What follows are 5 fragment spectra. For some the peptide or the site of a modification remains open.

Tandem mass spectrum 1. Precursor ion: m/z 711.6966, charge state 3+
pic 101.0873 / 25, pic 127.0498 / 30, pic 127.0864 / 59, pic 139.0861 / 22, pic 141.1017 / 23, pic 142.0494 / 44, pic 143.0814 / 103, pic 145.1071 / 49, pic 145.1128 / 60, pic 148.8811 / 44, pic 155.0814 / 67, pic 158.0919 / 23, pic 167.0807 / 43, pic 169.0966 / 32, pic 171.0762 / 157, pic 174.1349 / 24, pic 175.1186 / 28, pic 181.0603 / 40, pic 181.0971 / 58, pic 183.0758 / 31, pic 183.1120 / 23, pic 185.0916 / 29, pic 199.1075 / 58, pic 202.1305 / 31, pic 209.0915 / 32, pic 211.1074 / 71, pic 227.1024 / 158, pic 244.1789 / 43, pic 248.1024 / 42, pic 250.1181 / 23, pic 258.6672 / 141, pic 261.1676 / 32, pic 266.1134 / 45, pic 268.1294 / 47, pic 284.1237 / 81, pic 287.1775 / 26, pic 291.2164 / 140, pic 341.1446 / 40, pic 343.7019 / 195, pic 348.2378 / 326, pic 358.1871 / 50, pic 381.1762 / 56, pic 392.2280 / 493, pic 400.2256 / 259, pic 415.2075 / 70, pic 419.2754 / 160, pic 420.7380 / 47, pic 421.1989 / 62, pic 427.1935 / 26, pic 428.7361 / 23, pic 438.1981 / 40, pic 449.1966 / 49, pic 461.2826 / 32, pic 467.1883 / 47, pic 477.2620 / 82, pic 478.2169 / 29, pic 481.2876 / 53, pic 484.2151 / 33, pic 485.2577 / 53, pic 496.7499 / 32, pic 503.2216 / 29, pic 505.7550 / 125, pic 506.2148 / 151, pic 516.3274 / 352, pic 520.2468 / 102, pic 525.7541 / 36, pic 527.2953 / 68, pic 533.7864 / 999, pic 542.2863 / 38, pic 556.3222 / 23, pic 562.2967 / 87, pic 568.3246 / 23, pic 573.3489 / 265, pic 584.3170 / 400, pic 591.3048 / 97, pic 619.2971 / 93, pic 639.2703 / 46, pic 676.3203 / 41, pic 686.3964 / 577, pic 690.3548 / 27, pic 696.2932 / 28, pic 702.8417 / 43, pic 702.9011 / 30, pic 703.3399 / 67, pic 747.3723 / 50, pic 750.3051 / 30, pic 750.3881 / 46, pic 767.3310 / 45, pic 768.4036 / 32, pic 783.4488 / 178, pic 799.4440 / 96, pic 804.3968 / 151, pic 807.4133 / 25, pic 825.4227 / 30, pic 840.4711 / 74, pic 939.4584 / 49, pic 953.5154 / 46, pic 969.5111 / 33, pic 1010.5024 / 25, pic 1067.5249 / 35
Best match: (itraq4)-VGP(ox)P(ox)GPSGNAGP(ox)P(ox)GPP(ox)GPAGK(itraq4) (prob. 70%); else something unlisted (prob. 30%)
Marked peaks: {"y1+": 291.2164, "y2+": 348.2378, "y3+": 419.2754, "y4+": 516.3274, "y4++": 258.6672, "y5+": 573.3489, "y5++": 287.1775, "y6+": 686.3964, "y6++": 343.7019, "y7+": 783.4488, "y7++": 392.2280, "y8+": 840.4711, "y8++": 420.7380, "y9+": 953.5154, "y9++": 477.2620, "y10++": 533.7864, "y11++": 562.2967, "b1+": 244.1789, "b4+": 527.2953, "b5+": 584.3170, "b7+": 768.4036, "b8+": 825.4227, "b9+": 939.4584, "b10+": 1010.5024, "b11+": 1067.5249, "y5-NH3+": 556.3222, "b7-H2O+": 750.3881, "b8-H2O+": 807.4133, "int GP-CO": 127.0864, "int PA-CO": 141.1017, "int GP(ox)-CO": 143.0814, "int GP": 155.0814, "int PS-H2O": 167.0807, "int PA": 169.0966, "int GP(ox)": 171.0762, "int PP(ox)-CO": 183.1120, "int PS": 185.0916, "int P(ox)P(ox)-CO": 199.1075, "int PP(ox)": 211.1074, "int P(ox)P(ox)": 227.1024, "int P(ox)GP": 268.1294, "int GP(ox)P(ox)": 284.1237, "int GP(ox)P(ox)G": 341.1446, "int P(ox)P(ox)GP": 381.1762, "int PSGNA": 427.1935, "int P(ox)GPP(ox)G": 438.1981, "int PSGNAG": 484.2151}

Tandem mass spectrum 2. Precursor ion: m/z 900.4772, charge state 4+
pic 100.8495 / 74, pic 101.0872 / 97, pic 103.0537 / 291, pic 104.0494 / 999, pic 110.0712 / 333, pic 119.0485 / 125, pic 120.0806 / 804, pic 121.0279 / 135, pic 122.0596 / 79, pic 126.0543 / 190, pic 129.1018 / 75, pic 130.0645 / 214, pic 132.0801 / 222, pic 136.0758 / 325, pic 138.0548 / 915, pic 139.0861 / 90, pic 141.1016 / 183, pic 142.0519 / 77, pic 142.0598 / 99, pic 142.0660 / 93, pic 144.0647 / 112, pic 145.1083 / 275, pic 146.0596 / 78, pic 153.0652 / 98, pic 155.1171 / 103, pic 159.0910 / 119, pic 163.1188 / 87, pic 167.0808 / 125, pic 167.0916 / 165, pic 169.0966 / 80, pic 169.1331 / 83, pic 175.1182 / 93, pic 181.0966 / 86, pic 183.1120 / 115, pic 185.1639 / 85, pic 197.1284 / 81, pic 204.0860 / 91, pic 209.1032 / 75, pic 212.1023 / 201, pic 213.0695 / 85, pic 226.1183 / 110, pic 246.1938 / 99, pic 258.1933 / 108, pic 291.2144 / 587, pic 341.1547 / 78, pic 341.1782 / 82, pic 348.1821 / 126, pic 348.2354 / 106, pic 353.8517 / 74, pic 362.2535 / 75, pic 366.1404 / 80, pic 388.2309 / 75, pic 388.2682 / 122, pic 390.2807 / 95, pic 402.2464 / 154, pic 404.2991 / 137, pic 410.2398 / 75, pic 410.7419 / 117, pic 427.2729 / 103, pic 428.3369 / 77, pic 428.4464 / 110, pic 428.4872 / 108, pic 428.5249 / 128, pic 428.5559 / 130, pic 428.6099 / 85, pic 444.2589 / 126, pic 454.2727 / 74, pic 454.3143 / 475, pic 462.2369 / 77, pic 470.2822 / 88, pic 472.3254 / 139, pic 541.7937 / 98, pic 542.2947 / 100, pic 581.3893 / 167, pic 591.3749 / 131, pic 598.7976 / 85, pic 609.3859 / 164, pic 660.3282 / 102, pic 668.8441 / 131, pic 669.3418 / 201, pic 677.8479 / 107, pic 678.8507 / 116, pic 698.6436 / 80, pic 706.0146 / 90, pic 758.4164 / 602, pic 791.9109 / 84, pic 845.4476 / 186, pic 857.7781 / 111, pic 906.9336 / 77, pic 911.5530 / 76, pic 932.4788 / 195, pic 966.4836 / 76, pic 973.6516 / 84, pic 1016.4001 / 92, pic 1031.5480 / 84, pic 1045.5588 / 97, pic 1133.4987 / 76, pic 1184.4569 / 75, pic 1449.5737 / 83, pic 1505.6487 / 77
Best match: (itraq4)-IITHPNFN(deam)GNTLDNDIMLIK(itraq4)LSSPATLNSR (prob. 85%); else something unlisted (prob. 15%)
Chemical formula: C152[13C]6H260N42[15N]2O49S
Calculated mass: 3597.9069 Da
Precursor error: -7.5 ppm
Share of listed intensity explained: 30%
Protein match: Trypsin (P00761)
Residues: 78-107
Species: Sus scrofa
Order taken from the database: I2-T3, P5-N6, F7-N8, G9-T11, L12-D13, N14-K20, P24-S29
Marked peaks: {"y1+": 175.1182, "y7+": 758.4164, "y8+": 845.4476, "y9+": 932.4788, "y10+": 1045.5588, "b1+": 258.1933, "b3+": 472.3254, "b4+": 609.3859, "b6++": 410.7419, "b8++": 541.7937, "b11++": 677.8479, "b13++": 791.9109, "b3-H2O+": 454.3143, "b4-H2O+": 591.3749, "b11-H2O++": 668.8441, "b11-NH3++": 669.3418, "a4+": 581.3893, "imm. H": 110.0712, "imm. F": 120.0806, "tag ion": 145.1083, "b8++ M+1": 542.2947}

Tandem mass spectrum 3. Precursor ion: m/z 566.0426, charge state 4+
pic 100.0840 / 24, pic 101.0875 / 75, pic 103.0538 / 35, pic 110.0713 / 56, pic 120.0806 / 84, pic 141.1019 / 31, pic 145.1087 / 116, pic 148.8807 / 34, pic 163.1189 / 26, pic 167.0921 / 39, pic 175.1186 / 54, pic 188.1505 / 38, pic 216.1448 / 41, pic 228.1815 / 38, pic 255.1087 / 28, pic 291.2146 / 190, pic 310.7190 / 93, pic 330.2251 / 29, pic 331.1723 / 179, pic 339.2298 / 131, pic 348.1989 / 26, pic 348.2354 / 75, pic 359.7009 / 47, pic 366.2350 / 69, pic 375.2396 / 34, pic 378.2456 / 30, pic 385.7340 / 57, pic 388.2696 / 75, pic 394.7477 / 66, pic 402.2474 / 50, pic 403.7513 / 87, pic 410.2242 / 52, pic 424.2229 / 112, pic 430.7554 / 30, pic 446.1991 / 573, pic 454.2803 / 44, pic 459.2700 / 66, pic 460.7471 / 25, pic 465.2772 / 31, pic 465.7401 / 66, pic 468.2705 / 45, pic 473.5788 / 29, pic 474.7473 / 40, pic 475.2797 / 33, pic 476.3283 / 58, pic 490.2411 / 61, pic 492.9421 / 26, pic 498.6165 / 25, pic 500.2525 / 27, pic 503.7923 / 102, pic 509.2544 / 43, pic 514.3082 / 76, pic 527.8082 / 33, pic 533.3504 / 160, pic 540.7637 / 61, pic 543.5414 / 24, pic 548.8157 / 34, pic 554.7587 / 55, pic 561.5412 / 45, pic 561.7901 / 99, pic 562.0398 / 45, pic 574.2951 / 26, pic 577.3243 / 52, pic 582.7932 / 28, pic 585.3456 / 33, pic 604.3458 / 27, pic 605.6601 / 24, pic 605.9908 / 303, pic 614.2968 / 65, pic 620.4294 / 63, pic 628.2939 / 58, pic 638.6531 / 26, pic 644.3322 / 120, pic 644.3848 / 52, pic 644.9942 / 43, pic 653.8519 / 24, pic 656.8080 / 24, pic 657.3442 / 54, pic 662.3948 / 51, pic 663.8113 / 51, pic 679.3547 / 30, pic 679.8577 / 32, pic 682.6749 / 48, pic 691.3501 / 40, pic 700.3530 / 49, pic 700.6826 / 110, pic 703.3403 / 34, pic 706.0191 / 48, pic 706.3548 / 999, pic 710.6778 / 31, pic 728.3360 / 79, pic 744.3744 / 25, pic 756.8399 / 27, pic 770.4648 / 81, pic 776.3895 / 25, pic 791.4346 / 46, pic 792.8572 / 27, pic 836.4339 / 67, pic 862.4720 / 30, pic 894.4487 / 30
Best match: (itraq4)-ADDK(itraq4)ETC(cam)FAEE(cam)GK(itraq4)K(itraq4) (prob. 60%); else (itraq4)-ADDK(itraq4)ETC(cam)FAE(cam)EGK(itraq4)K(itraq4) (prob. 15%); else something unlisted (prob. 25%)
The peaks do not settle the modification site.
Marked peaks (best match): {"y1+": 291.2146, "y3+": 620.4294, "y3++": 310.7190, "y4++": 403.7513, "y5++": 468.2705, "y6++": 503.7923, "y7++": 577.3243, "y8++": 657.3442, "y11+++": 605.9908, "y12+++": 644.3322, "y13+++": 682.6749, "b1+": 216.1448, "b2+": 331.1723, "b3+": 446.1991, "b4++": 359.7009, "b5++": 424.2229, "b6++": 474.7473, "b7++": 554.7587, "b8++": 628.2939, "b9++": 663.8113, "b10++": 728.3360, "y4-H2O++": 394.7477, "y5-H2O++": 459.2700, "b6-H2O++": 465.7401, "a1+": 188.1505, "precursor-H2O++++": 561.5412, "precursor-NH3++++": 561.7901, "int GK(itraq4)": 330.2251, "int K(itraq4)E": 402.2474, "imm. F": 120.0806, "tag ion": 145.1087, "precursor-NH3++++ M+1": 562.0398}

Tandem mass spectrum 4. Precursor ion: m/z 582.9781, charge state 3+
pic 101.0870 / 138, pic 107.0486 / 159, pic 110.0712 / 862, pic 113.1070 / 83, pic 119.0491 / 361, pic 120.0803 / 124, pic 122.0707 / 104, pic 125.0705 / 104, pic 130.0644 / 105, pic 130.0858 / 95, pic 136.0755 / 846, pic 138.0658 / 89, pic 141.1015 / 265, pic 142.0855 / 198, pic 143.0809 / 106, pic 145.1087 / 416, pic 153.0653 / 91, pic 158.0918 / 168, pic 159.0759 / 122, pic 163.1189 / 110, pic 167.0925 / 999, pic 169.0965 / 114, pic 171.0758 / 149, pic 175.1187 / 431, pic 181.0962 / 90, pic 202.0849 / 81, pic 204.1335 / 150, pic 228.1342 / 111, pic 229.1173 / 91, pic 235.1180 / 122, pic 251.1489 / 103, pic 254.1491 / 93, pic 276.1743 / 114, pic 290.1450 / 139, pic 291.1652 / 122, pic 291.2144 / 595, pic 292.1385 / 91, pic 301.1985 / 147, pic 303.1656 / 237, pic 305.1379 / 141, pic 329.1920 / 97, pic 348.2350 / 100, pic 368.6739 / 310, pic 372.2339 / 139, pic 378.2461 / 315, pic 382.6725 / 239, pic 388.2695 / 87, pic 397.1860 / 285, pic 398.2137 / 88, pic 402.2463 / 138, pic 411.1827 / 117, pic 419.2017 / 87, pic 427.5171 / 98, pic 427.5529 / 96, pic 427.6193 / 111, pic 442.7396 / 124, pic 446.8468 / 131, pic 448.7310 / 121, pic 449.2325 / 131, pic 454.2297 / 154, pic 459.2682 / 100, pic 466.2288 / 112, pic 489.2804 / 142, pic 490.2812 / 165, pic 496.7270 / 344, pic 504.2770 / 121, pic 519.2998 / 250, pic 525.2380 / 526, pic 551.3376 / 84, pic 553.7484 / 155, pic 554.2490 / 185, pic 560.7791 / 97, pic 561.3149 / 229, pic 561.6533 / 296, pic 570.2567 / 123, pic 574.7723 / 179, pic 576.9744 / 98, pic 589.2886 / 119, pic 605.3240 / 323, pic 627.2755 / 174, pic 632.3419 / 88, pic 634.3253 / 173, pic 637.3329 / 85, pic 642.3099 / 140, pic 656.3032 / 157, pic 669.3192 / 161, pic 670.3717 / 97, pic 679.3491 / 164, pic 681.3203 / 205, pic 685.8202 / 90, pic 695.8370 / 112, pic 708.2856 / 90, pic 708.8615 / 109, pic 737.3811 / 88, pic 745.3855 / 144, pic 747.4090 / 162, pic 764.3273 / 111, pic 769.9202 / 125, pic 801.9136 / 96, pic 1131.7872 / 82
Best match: (itraq4)-LVH(cam)VEEPHTETVR (prob. 35%); else (itraq4)-LVHVEEPH(cam)TETVR (prob. 5%); else something unlisted (prob. 60%)
The peaks do not settle the modification site.
Marked peaks (best match): {"y1+": 175.1187, "y4+": 504.2770, "y5+": 605.3240, "y5++": 303.1656, "y11++": 695.8370, "b3+": 551.3376, "b3++": 276.1743, "b11++": 737.3811, "y1-NH3+": 158.0918, "precursor-H2O+++": 576.9744, "imm. H": 110.0712, "tag ion": 145.1087}

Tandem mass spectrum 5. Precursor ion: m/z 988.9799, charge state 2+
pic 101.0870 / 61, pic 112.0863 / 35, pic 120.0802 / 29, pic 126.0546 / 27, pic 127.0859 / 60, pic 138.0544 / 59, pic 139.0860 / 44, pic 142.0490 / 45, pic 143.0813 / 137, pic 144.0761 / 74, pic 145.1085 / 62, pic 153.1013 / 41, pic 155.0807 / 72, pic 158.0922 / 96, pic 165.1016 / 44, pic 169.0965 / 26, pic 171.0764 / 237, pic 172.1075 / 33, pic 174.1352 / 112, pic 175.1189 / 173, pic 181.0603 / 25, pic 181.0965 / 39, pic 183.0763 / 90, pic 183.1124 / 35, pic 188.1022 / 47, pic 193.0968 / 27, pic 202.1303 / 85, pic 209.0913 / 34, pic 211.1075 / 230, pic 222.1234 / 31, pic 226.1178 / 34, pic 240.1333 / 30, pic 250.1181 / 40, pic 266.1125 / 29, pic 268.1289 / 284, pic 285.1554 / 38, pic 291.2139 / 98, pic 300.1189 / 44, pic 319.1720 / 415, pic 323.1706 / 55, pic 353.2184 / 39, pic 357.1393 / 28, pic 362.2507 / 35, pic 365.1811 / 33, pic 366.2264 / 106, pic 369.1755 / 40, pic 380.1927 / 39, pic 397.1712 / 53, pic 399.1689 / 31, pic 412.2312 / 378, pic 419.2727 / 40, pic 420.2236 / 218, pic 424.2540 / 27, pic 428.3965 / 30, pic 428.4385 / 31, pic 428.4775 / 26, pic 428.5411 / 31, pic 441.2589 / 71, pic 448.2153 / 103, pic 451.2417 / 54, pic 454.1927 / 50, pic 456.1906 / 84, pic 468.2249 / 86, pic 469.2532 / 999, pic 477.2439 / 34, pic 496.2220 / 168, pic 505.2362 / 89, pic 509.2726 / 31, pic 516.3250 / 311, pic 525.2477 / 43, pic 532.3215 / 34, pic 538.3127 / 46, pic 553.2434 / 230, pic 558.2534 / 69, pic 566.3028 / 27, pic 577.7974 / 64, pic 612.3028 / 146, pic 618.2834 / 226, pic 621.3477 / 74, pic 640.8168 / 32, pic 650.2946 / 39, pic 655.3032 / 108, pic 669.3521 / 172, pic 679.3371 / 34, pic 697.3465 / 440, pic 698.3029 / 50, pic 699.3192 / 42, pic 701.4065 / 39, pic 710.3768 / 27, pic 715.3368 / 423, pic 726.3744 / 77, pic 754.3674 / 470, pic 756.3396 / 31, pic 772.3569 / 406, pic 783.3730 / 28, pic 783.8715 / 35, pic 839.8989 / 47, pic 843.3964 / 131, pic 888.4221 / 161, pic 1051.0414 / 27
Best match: (itraq4)-GPP(ox)GPMGPP(ox)GLAGPP(ox)GESGR (prob. 70%); else something unlisted (prob. 30%)
Marked peaks: {"y1+": 175.1189, "y3+": 319.1720, "y4+": 448.2153, "y5+": 505.2362, "y6+": 618.2834, "y7+": 715.3368, "y8+": 772.3569, "y9+": 843.3964, "y13++": 612.3028, "y14++": 640.8168, "y17++": 783.3730, "y18++": 839.8989, "y19++": 888.4221, "b1+": 202.1303, "b3+": 412.2312, "b4+": 469.2532, "b5+": 566.3028, "b6+": 697.3465, "b7+": 754.3674, "y1-NH3+": 158.0922, "b4-H2O+": 451.2417, "b6-H2O+": 679.3371, "a1+": 174.1352, "a4+": 441.2589, "a5+": 538.3127, "a6+": 669.3521, "a7+": 726.3744, "int GP-CO": 127.0859, "int P(ox)G-CO": 143.0813, "int GP": 155.0807, "int P(ox)G": 171.0764, "int PP(ox)-CO": 183.1124, "int PP(ox)": 211.1075, "int AGP": 226.1178, "int PP(ox)G": 268.1289, "int P(ox)GE": 300.1189, "int PP(ox)GP": 365.1811, "int PP(ox)GE": 397.1712, "int P(ox)GPM": 399.1689, "int P(ox)GPMG": 456.1906, "int PP(ox)GPM": 496.2220, "int PP(ox)GLAG": 509.2726, "int PP(ox)GPMG": 553.2434, "imm. R-NH3": 112.0863, "tag ion": 145.1085, "y17++ M+1": 783.8715}

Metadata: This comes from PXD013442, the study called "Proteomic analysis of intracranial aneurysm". Organism(s): Homo sapiens. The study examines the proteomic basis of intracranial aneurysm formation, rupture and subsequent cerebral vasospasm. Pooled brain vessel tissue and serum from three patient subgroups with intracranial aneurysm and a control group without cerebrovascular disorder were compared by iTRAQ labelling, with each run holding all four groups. Pooled tissue disrupted in liquid nitrogen, lysed in 0.5% SDS/100 mM TEAB, BCA assay; serum pooled and depleted with MARS-14 column; iTRAQ labelling; LC-MS/MS on LTQ Orbitrap. Cleavage enzyme: trypsin. Fragmentation was carried out by HCD, with LTQ Orbitrap as the instrument.